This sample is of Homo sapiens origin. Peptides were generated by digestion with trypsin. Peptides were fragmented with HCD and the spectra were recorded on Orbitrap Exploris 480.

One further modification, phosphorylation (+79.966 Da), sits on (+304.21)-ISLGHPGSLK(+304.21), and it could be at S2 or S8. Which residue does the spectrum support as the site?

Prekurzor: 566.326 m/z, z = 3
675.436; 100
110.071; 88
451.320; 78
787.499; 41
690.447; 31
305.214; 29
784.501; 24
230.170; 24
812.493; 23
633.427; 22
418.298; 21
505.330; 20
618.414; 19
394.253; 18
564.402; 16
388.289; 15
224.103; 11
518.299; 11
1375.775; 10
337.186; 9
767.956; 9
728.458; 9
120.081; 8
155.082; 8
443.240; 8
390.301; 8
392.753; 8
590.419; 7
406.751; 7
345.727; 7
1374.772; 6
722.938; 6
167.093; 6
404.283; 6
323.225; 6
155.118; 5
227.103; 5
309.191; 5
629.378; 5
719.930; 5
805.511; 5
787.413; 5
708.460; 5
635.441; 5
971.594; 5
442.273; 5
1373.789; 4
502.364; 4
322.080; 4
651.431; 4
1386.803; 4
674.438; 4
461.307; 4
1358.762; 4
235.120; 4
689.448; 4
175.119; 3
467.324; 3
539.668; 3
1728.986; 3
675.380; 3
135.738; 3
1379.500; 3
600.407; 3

The answer is S8, corresponding to (+304.21)-ISLGHPGS(+79.97)LK(+304.21). There is a fit between b(2) at 505.330, b(4) at 675.436 and b(5) at 812.493 and S8, and none between b(2) at 505.330, b(4) at 675.436 and b(5) at 812.493 and S2.

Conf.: 0.99
Ions assigned: 451.320 = y(1), 564.402 = y(2), 443.240 = y(5)(2+), 418.298 = b(1), 505.330 = b(2), 618.414 = b(3), 675.436 = b(4), 812.493 = b(5), 406.751 = b(5)(2+), 633.427 = y(3)-H3PO4, 690.447 = y(4)-H3PO4, 345.727 = y(4)-H3PO4(2+), 787.499 = y(5)-H3PO4, 394.253 = y(5)-H3PO4(2+), 600.407 = b(3)-H2O, 518.299 = b(8)-H3PO4(2+), 390.301 = a(1), 590.419 = a(3), 784.501 = a(5), 155.082 = int PG, 235.120 = int HP, 322.080 = int PGS(+79.97), 110.071 = Imm-H, 305.214 = intact tag